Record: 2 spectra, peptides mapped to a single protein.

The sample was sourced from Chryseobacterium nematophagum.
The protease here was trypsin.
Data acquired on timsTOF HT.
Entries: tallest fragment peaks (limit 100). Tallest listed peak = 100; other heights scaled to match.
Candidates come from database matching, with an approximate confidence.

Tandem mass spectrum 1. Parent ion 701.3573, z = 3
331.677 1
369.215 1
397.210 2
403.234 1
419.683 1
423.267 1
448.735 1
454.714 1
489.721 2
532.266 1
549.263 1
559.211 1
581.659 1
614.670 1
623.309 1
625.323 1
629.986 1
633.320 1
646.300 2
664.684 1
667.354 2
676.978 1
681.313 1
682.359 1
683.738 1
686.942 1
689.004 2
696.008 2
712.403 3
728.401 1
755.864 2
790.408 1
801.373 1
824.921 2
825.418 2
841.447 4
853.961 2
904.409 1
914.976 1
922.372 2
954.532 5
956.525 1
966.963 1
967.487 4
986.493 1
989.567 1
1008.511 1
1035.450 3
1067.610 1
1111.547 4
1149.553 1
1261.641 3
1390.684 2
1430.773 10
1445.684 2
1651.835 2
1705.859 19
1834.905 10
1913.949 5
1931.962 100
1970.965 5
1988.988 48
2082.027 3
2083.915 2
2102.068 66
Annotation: a4 at 369.22, b4 at 397.21, y3 at 423.27, y11^2 at 667.35, y6 at 712.40, y14^2 at 824.92, y14^2 13C at 825.42, y7 at 841.45, y8 at 954.53, y18-NH3^2 at 986.49, b10 at 1035.45, y9 at 1067.61, b12 at 1261.64, b13 at 1390.68, y12 at 1430.77, y15 at 1705.86, y16 at 1834.91, y17-H2O at 1913.95, y17 at 1931.96, y18-H2O at 1970.97, y18 at 1988.99, prec at 2102.07
Match: IGPEGSMPHEIIEAFAYLK (prob. 99%)

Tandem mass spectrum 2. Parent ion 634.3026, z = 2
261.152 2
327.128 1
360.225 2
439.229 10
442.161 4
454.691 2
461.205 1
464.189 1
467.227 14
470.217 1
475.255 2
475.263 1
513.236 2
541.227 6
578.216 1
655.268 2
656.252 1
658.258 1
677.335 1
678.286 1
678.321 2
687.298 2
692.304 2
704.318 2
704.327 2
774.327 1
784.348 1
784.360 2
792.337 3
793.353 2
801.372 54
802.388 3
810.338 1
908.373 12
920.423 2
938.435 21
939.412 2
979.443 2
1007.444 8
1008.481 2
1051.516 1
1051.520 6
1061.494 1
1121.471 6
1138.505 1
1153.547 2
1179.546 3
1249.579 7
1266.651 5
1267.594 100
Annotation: y2 at 261.15, int. PND at 327.13, y3 at 360.23, a4 at 439.23, int. PNDD at 442.16, b8^2 at 454.69, y8-NH3^2 at 461.21, int. HPND at 464.19, b4 at 467.23, y4 at 475.26, int. PNDDV at 541.23, int. PNDDVN at 655.27, b6 at 678.32, y6-NH3 at 687.30, y6 at 704.32, y7-NH3 at 784.35, b7 at 793.35, y7 at 801.37, b8 at 908.37, y8-H2O at 920.42, y8 at 938.44, a9 at 979.44, b9 at 1007.44, y9 at 1051.52, b10 at 1121.47, prec at 1267.59
Match: SEIHPNDDVNK (prob. 99%)

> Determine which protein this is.
Fumarate hydratase class II (fumC, A0A3M7LEN2).

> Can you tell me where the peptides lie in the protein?
IGPEGSMPHEIIEAFAYLK (34-52), SEIHPNDDVNK (126-136).

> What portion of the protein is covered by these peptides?
Covered: 30 of 464 residues = 6%.